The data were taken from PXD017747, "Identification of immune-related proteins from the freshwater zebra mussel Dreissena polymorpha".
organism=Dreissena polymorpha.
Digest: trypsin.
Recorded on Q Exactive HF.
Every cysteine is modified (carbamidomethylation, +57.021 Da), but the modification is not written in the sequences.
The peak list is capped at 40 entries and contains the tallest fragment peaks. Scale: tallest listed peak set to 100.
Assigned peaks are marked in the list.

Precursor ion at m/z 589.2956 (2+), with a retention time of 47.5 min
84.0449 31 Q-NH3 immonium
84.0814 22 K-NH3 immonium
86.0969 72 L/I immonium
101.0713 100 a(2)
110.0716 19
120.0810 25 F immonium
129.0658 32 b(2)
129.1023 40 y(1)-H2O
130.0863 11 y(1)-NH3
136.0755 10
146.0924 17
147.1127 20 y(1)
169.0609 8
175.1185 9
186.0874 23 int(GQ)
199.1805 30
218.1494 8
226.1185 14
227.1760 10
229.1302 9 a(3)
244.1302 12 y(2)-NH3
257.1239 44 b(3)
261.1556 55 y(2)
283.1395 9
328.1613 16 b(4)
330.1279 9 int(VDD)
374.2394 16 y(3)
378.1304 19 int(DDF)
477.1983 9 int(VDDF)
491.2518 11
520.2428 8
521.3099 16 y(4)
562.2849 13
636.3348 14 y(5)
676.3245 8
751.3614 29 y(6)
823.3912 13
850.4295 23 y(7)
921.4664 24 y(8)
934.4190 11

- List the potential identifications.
  AGQAVDDFINK
Posterior probability: 99%

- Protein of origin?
  6-phosphogluconate dehydrogenase, decarboxylating (DPMN_119591, A0A9D4GMA0), residues 79 to 89.

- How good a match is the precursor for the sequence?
  Taking 589.2960 as the calculated m/z, the error equals -0.7 ppm.